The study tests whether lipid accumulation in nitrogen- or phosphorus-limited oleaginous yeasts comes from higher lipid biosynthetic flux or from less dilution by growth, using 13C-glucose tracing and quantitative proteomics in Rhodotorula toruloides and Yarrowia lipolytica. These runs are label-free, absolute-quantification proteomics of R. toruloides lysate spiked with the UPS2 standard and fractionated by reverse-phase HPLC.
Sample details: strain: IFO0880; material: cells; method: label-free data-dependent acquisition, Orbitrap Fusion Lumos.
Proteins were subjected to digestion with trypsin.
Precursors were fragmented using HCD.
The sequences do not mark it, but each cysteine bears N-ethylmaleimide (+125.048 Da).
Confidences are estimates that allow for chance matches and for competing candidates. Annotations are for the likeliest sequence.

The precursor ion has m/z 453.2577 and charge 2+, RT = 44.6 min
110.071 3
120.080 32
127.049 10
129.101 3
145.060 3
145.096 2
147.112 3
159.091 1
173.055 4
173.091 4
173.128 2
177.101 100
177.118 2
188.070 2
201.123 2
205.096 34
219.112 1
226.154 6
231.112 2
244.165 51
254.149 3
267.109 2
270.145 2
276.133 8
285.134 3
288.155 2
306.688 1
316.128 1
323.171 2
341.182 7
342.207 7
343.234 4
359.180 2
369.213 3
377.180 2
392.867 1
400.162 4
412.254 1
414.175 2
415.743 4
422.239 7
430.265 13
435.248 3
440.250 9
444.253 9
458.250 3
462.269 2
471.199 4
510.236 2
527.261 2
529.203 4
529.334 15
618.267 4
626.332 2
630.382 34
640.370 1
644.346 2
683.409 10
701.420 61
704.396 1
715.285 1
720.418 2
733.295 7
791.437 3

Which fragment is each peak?
y(1): 147.112
y(2): 244.165
y(3): 343.234
y(4): 430.265
y(5): 529.334
y(6): 630.382
y(7): 701.420
b(2): 205.096
b(3): 276.133
b(4): 377.180
y(1)-H2O: 129.101
y(2)-H2O: 226.154
y(4)-H2O: 412.254
y(6)-H2O++: 306.688
y(7)-H2O: 683.409
y(7)-H2O++: 342.207
y(8)-H2O++: 415.743
b(7)-H2O: 644.346
a(2): 177.101
precursor-H2O++: 444.253
AT-CO internal: 145.096
AT internal: 173.091
TV-CO internal: 173.128
TV internal: 201.123
FA internal: 219.112
TVS-H2O internal: 270.145
TVS internal: 288.155
immonium F: 120.080

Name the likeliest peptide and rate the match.
GFATVSVPK, 0.99

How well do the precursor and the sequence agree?
The computed m/z is 453.2582; the error is therefore -1.1 ppm.

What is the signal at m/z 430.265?
m/z 430.265, ion y(4), the last 4 residues (SVPK), charge 1+.